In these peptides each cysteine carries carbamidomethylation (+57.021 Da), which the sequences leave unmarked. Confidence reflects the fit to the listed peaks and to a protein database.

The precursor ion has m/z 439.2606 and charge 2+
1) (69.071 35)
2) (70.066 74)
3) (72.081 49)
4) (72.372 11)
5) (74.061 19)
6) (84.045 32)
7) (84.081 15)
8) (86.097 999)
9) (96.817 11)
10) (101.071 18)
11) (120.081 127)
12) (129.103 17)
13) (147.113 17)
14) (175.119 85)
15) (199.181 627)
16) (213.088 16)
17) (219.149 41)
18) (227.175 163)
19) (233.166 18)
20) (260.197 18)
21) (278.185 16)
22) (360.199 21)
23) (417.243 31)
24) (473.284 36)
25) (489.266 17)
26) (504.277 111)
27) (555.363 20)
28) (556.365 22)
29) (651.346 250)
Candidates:
* IIFSLER (confidence 95%)
Formula: C41H68N10O11
Theoretical neutral mass: 876.5069 Da
Intensity explained: 83%
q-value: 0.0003
Protein's organism: Escherichia coli
Precursor neutral mass: 876.507 Da
Order taken from the database: L5-E6
Labelled peaks:
1) (69.071 35) "none"
2) (70.066 74) "none"
3) (72.081 49) "none"
4) (72.372 11) "none"
5) (74.061 19) "none"
6) (84.045 32) "immonium E-H2O"
7) (84.081 15) "none"
8) (86.097 999) "immonium L/I"
9) (96.817 11) "none"
10) (101.071 18) "none"
11) (120.081 127) "immonium F"
12) (129.103 17) "none"
13) (147.113 17) "none"
14) (175.119 85) "y1"
15) (199.181 627) "a2"
16) (213.088 16) "none"
17) (219.149 41) "none"
18) (227.175 163) "b2"
19) (233.166 18) "none"
20) (260.197 18) "none"
21) (278.185 16) "none"
22) (360.199 21) "none"
23) (417.243 31) "y3"
24) (473.284 36) "none"
25) (489.266 17) "none"
26) (504.277 111) "y4"
27) (555.363 20) "none"
28) (556.365 22) "none"
29) (651.346 250) "y5"

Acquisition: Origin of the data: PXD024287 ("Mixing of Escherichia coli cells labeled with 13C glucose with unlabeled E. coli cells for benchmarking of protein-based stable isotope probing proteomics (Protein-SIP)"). Sample from Escherichia coli. Benchmark for protein-based stable isotope probing (Protein-SIP) algorithms. Escherichia coli was grown to near-complete labeling on M9 glucose in which 1% or 10% of the glucose was single-carbon (13C2) or fully labeled (13C1-6) 13C glucose, in triplicate cultures. Labeled cells were then mixed with unlabeled cells at fixed ratios (50% to 99% unlabeled) to test quantification of partial labeling. Conditions of this sample: strain: K-12; material: cell pellet; medium: M9 minimal medium with glucose. Digest: trypsin. Recorded with HCD fragmentation (instrument: Q Exactive Plus).